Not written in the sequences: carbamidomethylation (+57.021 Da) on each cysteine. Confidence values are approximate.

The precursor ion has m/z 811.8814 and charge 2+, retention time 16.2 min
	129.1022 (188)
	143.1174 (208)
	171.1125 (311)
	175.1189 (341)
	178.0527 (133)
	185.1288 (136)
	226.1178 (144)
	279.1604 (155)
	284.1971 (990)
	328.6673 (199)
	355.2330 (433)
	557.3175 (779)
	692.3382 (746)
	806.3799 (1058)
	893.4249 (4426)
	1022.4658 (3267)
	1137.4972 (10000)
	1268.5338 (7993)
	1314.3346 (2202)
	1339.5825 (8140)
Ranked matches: {"GILAMDESNATCGKR": 0.99}
Monoisotopic mass: 1621.7552 Da
Mass error: -4.3 ppm
Taxon: Chlamydomonas reinhardtii
Precursor neutral mass: 1621.748 Da
Order not fixed by the main ion series: G1-I2, S8-K14
Assigned peaks: 175.12 y(1), 893.42 y(8), 1022.47 y(9), 1137.50 y(10), 1268.53 y(11), 1339.58 y(12), 171.11 b(2), 284.20 b(3), 355.23 b(4), 143.12 a(2), 185.13 internal LA

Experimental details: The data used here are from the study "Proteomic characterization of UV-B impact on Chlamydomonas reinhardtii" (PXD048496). The sample was sourced from Chlamydomonas reinhardtii. The sample: material: cells, membrane-enriched pellet; treatment: UV-B; time: 16 h; medium: High Salt Medium. The peptides come from proteins digested with trypsin. Acquired on Q Exactive HF.